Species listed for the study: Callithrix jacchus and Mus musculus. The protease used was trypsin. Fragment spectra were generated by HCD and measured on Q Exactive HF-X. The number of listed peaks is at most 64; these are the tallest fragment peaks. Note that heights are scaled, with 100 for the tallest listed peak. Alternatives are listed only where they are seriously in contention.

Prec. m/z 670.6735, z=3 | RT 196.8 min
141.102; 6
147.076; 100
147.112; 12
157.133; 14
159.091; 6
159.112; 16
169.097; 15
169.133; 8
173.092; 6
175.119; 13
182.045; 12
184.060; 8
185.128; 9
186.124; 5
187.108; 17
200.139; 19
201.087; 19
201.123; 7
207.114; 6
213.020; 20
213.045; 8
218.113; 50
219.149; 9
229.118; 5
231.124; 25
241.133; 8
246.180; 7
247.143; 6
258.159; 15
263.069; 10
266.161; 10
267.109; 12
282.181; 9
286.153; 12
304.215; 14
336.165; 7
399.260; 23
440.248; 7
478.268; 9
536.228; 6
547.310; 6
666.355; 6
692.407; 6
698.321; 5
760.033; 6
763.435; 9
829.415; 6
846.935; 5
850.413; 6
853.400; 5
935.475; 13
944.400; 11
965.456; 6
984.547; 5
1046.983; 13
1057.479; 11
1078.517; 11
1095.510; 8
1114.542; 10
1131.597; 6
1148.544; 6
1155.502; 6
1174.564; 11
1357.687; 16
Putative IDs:
1. VSMPTHPEPVGDATLTMVK [0.99]
Mass error: +1.2 ppm
Cleavages seen: 10 of 18
Organism: Callithrix jacchus
Measured neutral mass: 2008.999 Da
Fragment annotation:
- y1, 147.112
- a2, 159.112
- b2-H2O, 169.097
- b2, 187.108
- y4-NH3++, 231.124
- y2, 246.180
- PTH internal, 336.165
- y4, 478.268
- y6, 692.407
- y7, 763.435
- y16++, 846.935
- y9, 935.475
- b11-H2O, 1114.542
- y11, 1131.597
- y13, 1357.687